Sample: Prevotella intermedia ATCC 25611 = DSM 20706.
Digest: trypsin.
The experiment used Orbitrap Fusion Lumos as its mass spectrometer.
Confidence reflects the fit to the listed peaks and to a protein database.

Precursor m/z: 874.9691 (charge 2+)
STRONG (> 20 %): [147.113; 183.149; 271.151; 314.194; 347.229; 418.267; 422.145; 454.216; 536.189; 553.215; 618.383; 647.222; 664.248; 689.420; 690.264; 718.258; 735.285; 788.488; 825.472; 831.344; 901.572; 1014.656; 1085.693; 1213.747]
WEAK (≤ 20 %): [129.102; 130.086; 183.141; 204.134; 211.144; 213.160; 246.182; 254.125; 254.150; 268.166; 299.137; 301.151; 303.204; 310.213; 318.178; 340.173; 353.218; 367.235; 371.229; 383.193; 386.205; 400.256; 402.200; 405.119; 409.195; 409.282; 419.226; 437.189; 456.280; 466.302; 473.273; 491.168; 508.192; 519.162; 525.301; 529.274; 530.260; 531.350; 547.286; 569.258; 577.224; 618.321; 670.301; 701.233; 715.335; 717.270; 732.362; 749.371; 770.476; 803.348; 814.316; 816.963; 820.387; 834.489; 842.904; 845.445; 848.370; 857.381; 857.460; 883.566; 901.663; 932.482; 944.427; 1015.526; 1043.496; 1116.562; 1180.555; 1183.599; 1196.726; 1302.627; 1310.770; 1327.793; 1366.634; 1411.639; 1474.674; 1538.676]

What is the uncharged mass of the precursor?
The m/z less the proton mass (1.00728), all multiplied by 2, is 1747.924 Da.

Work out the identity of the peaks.
y1 147.113, y2 246.182, y3 347.229, y4 418.267, y5 531.350, y6 618.383, y7 689.420, y8 788.488, y9 901.572, y10 1014.656, y11 1085.693, y12 1213.747, y13 1327.793, b2 271.151, b3 422.145, b4 536.189, b5 664.248, b6 735.285, b7 848.370, y1-H2O 129.102, y1-NH3 130.086, y4-H2O 400.256, y8-H2O 770.476, y9-H2O 883.566, y12-NH3 1196.726, y13-NH3 1310.770, b2-NH3 254.125, b3-NH3 405.119, b4-NH3 519.162, b5-NH3 647.222, b6-H2O 717.270, b6-NH3 718.258, b7-NH3 831.344, b8-NH3 944.427, b9-NH3 1043.496, a4 508.192, internal-IV 213.160, internal-IVAS 371.229

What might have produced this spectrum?
RNC[+47.9847]NQAIIVASIATVK, probability 90%